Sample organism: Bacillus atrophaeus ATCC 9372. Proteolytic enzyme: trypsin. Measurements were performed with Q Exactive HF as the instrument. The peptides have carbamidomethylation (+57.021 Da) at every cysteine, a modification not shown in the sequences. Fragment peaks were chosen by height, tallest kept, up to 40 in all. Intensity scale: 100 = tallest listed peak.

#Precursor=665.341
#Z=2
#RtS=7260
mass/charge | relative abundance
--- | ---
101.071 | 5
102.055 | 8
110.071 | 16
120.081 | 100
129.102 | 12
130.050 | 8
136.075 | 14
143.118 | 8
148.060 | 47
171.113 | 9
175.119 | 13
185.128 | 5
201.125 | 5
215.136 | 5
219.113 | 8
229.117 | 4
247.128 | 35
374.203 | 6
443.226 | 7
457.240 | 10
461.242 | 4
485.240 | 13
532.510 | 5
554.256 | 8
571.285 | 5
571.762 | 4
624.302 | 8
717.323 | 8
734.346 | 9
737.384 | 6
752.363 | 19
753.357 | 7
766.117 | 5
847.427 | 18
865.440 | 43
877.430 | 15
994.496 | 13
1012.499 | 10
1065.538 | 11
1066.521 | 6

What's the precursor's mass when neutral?
A neutral mass of 1328.667 Da follows from (m/z − 1.00728) × 2.

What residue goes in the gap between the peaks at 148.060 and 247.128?
Gap of 99.068 observed, consistent with residue mass 99.068 for valine (V).

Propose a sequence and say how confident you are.
1. QPLYSYIFAVE [0.99]

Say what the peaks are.
101.071 a1, 102.055 immonium E, 120.081 immonium F, 130.050 y1-H2O, 136.075 immonium Y, 143.118 internal AV-CO, 148.060 y1, 171.113 internal AV, 219.113 internal FA, 229.117 y2-H2O, 247.128 y2, 374.203 internal PLY, 485.240 b4-NH3, 571.285 b5-H2O, 624.302 internal PLYSY, 734.346 b6-H2O, 737.384 internal PLYSYI, 752.363 b6, 847.427 b7-H2O, 865.440 b7, 994.496 b8-H2O, 1012.499 b8, 1065.538 b9-H2O, 1066.521 b9-NH3

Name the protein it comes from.
Dihydroxyacetone/glyceraldehyde kinase (BATR1942_05715, A0ABM5LWF2), residues 547 to 557.